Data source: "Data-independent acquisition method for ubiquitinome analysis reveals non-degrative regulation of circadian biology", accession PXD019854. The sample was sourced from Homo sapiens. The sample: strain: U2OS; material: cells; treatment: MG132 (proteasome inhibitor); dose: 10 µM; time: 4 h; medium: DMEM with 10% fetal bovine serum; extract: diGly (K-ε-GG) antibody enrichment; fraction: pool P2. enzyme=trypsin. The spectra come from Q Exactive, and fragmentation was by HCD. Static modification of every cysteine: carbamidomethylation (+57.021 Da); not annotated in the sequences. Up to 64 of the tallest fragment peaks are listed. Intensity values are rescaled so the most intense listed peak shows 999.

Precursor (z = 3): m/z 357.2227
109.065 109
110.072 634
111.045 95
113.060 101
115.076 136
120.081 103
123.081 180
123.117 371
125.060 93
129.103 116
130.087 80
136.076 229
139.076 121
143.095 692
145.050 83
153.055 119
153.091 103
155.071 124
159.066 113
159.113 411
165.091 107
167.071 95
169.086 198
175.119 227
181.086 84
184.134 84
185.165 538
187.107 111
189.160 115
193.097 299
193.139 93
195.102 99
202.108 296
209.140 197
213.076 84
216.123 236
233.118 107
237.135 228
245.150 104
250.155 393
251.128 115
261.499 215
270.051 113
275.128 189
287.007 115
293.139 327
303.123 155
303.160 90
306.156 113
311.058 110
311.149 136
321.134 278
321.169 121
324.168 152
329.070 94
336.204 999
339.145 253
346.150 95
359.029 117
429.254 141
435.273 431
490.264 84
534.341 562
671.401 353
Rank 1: LVSVHVFIR
Match confidence: 99%
Mods: none | Calculated monoisotopic mass: 1068.6444 Da | Precursor mass error: +1.7 ppm | Intensity explained: 33% | Cleavages seen: 5 of 8 | Neutral mass: 1068.646 Da
Matched peaks:
109.065 109 unknown
110.072 634 Imm-H
111.045 95 unknown
113.060 101 unknown
115.076 136 unknown
120.081 103 Imm-F
123.081 180 unknown
123.117 371 unknown
125.060 93 unknown
129.103 116 unknown
130.087 80 unknown
136.076 229 unknown
139.076 121 unknown
143.095 692 unknown
145.050 83 unknown
153.055 119 unknown
153.091 103 unknown
155.071 124 unknown
159.066 113 unknown
159.113 411 unknown
165.091 107 unknown
167.071 95 unknown
169.086 198 unknown
175.119 227 y1
181.086 84 unknown
184.134 84 unknown
185.165 538 a2
187.107 111 unknown
189.160 115 unknown
193.097 299 unknown
193.139 93 unknown
195.102 99 unknown
202.108 296 unknown
209.140 197 unknown
213.076 84 unknown
216.123 236 unknown
233.118 107 unknown
237.135 228 unknown
245.150 104 unknown
250.155 393 unknown
251.128 115 unknown
261.499 215 unknown
270.051 113 unknown
275.128 189 unknown
287.007 115 unknown
293.139 327 unknown
303.123 155 unknown
303.160 90 unknown
306.156 113 int(SVH-H2O)
311.058 110 unknown
311.149 136 unknown
321.134 278 unknown
321.169 121 unknown
324.168 152 int(SVH)
329.070 94 unknown
336.204 999 y5 2+
339.145 253 unknown
346.150 95 unknown
359.029 117 unknown
429.254 141 y7 2+
435.273 431 y3
490.264 84 unknown
534.341 562 y4
671.401 353 y5